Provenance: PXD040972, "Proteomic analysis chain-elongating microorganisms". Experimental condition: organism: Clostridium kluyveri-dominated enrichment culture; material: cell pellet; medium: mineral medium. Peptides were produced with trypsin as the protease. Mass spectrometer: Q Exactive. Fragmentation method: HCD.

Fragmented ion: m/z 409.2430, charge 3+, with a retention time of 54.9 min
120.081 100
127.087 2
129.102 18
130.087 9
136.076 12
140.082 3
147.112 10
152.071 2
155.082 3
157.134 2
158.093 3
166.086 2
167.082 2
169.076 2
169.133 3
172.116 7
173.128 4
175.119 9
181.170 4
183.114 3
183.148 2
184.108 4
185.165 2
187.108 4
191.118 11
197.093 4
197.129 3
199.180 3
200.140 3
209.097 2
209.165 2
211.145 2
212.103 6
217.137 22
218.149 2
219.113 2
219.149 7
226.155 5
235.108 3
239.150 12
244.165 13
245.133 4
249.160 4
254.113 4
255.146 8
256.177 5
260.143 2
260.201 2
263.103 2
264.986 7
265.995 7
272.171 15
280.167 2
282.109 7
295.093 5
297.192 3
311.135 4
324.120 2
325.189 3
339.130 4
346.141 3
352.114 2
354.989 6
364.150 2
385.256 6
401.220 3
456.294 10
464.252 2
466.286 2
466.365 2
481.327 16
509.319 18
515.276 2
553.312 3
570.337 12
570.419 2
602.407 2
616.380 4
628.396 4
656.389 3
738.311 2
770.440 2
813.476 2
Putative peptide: VRPGVFNALPR
Estimated probability: 0.99
Theoretical neutral mass: 1224.7091 Da
Explained intensity: 46%
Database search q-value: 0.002
Specificity: one end was not made by the enzyme
Assigned peaks: 120.081 [b2-NH3²⁺]; 127.087 [internal-PG-CO]; 155.082 [internal-PG]; 158.093 [y1-NH3]; 175.119 [y1]; 183.148 [internal-LP-CO]; 211.145 [internal-LP]; 239.150 [b2-NH3]; 255.146 [y2-NH3]; 256.177 [b2]; 272.171 [y2]; 385.256 [y3]; 401.220 [internal-PGVF]; 456.294 [y4]; 481.327 [a5]; 509.319 [b5]; 553.312 [y5-NH3]; 570.337 [y5]; 628.396 [a6]; 656.389 [b6]; 770.440 [b7]